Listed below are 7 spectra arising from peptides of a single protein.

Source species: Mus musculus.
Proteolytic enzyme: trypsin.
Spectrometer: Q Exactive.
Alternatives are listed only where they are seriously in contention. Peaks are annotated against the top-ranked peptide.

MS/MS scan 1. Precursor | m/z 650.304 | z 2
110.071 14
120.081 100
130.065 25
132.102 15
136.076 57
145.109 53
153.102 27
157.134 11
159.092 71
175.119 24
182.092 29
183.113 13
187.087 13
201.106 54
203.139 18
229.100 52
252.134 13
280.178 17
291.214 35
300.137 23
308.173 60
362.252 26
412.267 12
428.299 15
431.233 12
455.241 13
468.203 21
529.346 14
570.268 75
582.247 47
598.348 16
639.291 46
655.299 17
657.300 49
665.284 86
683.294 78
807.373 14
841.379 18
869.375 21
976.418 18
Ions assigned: 132.102 = y1; 203.139 = y2; 431.233 = y4; 308.173 = b1; 468.203 = b2; 582.247 = b3; 683.294 = b4; 869.375 = b5; 665.284 = b4-H2O; 280.178 = a1; 655.299 = a4; 841.379 = a5; 300.137 = internal-PMA; 136.076 = imm(Y); 159.092 = imm(W); 145.109 = cleaved tag
Possible sequences:
* (+144.10)-YC(+57.02)NTWPMAI (confidence 99%)

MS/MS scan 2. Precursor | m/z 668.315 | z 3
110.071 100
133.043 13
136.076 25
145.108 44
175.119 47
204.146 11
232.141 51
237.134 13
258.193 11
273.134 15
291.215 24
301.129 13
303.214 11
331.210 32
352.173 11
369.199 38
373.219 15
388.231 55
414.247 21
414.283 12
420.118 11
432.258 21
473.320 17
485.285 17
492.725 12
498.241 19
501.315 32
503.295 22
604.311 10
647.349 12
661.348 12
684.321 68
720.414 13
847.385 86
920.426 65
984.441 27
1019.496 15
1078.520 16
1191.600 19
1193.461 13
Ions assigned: 175.119 = y1; 369.199 = y3; 498.241 = y4; 684.321 = y5; 847.385 = y6; 984.441 = y7; 492.725 = y7^2; 232.141 = b1; 331.210 = b2; 388.231 = b3; 501.315 = b4; 661.348 = b5; 920.426 = b8; 1019.496 = b9; 352.173 = y3-NH3; 204.146 = a1; 303.214 = a2; 473.320 = a4; 237.134 = internal-VH; 273.134 = internal-HY-CO; 301.129 = internal-HY; 420.118 = internal-C(+57.02)GSD; 110.071 = imm(H); 133.043 = imm(C(cam)); 136.076 = imm(Y); 145.108 = cleaved tag
Possible sequences:
* (+144.10)-SVGIC(+57.02)GSDVHYWEHGR (confidence 99%)

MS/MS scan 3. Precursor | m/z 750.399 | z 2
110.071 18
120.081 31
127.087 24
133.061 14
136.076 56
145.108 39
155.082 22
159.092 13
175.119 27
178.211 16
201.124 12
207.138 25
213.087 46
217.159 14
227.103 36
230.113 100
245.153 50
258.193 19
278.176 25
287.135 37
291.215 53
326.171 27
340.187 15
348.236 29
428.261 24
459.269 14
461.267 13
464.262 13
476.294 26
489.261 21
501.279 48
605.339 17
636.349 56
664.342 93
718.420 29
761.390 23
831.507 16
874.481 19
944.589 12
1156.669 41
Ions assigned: 133.061 = y1; 230.113 = y2; 287.135 = y3; 258.193 = b1; 501.279 = b3; 664.342 = b4; 761.390 = b5; 874.481 = b6; 213.087 = y2-NH3; 636.349 = a4; 340.187 = internal-IPE; 136.076 = imm(Y); 145.108 = cleaved tag
Possible sequences:
* (+144.10)-LENYPIPELGPN (confidence 99%)

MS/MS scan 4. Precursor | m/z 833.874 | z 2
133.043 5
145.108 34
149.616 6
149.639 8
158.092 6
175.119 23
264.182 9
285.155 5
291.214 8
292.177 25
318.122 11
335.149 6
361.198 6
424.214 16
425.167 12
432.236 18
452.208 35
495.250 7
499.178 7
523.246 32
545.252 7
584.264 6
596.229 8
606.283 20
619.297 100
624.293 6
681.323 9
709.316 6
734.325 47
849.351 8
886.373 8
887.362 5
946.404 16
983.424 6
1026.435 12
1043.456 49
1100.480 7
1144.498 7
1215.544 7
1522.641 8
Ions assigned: 175.119 = y1; 335.149 = y2; 619.297 = y5; 734.325 = y6; 849.351 = y7; 946.404 = y8; 1043.456 = y9; 1144.498 = y10; 1215.544 = y11; 292.177 = b1; 452.208 = b2; 523.246 = b3; 624.293 = b4; 158.092 = y1-NH3; 318.122 = y2-NH3; 545.252 = y4-NH3; 1026.435 = y9-NH3; 606.283 = b4-H2O; 264.182 = a1; 424.214 = a2; 495.250 = a3; 285.155 = internal-GNL; 425.167 = internal-PPDD; 499.178 = internal-PDDGN; 596.229 = internal-PPDDGN; 133.043 = imm(C(cam)); 145.108 = cleaved tag
Possible sequences:
* (+144.10)-FC(+57.02)ATPPDDGNLC(+57.02)R (confidence 99%)

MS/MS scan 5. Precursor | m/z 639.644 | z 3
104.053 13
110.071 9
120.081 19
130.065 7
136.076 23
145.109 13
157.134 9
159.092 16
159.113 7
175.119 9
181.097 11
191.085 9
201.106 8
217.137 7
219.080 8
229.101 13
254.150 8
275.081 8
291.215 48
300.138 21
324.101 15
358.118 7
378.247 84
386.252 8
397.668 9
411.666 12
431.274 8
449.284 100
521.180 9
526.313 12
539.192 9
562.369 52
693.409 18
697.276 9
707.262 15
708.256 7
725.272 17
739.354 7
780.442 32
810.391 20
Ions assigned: 291.215 = y1; 378.247 = y2; 449.284 = y3; 562.369 = y4; 693.409 = y5; 780.442 = y6; 324.101 = b2; 539.192 = b4; 725.272 = b5; 431.274 = y3-H2O; 521.180 = b4-H2O; 707.262 = b5-H2O; 697.276 = a5; 191.085 = internal-SM-CO; 201.106 = internal-PM-CO; 219.080 = internal-SM; 229.101 = internal-PM; 275.081 = internal-C(+57.02)N; 300.138 = internal-PMA; 104.053 = imm(M); 136.076 = imm(Y); 159.092 = imm(W); 145.109 = cleaved tag
Possible sequences:
* YC(+57.02)NTWPMAISMLASK(+144.10) (confidence 99%)

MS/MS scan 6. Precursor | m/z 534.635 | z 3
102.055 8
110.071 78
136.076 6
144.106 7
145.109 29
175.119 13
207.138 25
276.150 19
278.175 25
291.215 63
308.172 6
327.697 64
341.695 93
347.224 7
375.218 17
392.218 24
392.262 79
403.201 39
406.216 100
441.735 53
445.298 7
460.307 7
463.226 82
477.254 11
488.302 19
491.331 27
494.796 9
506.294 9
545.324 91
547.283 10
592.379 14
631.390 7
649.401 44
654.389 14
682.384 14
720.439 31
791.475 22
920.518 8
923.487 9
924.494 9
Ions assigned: 291.215 = y1; 392.262 = y2; 491.331 = y3; 592.379 = y4; 649.401 = y5; 720.439 = y6; 791.475 = y7; 920.518 = y8; 276.150 = b1; 375.218 = b2; 488.302 = b3; 545.324 = b4; 682.384 = b5; 341.695 = b5^2; 406.216 = b6^2; 441.735 = b7^2; 477.254 = b8^2; 631.390 = y5-H2O; 547.283 = b10-H2O^2; 347.224 = a2; 460.307 = a3; 654.389 = a5; 308.172 = internal-LGH; 102.055 = imm(E); 110.071 = imm(H); 145.109 = cleaved tag
Possible sequences:
* (+144.10)-MVLGHEAAGTVTK(+144.10) (confidence 99%)

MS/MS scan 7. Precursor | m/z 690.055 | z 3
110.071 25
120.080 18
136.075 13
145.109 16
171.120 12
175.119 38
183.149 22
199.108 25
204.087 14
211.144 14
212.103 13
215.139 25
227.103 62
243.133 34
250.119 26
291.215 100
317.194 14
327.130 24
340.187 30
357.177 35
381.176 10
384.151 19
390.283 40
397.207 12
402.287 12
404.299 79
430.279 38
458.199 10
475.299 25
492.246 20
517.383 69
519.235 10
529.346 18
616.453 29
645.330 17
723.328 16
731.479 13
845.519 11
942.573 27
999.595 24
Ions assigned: 291.215 = y1; 404.299 = y2; 517.383 = y3; 616.453 = y4; 731.479 = y5; 845.519 = y6; 942.573 = y7; 999.595 = y8; 243.133 = b2; 357.177 = b3; 215.139 = a2; 183.149 = internal-PI-CO; 199.108 = internal-PE-CO; 211.144 = internal-PI; 212.103 = internal-PN; 227.103 = internal-PE; 327.130 = internal-PND; 340.187 = internal-IPE; 384.151 = internal-GPND; 397.207 = internal-PELG; 136.075 = imm(Y); 145.109 = cleaved tag
Possible sequences:
* LENYPIPELGPNDVLLK(+144.10) (confidence 99%)

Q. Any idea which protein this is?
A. Sorbitol dehydrogenase (Sord, Q64442).

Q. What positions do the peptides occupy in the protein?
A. LENYPIPELGPN (22-33), LENYPIPELGPNDVLLK (22-38), SVGICGSDVHYWEHGR (41-56), MVLGHEAAGTVTK (66-78), FCATPPDDGNLCR (119-131), YCNTWPMAI (300-308), YCNTWPMAISMLASK (300-314).

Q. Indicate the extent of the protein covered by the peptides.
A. Coverage by residue: 74 of 357 (21%).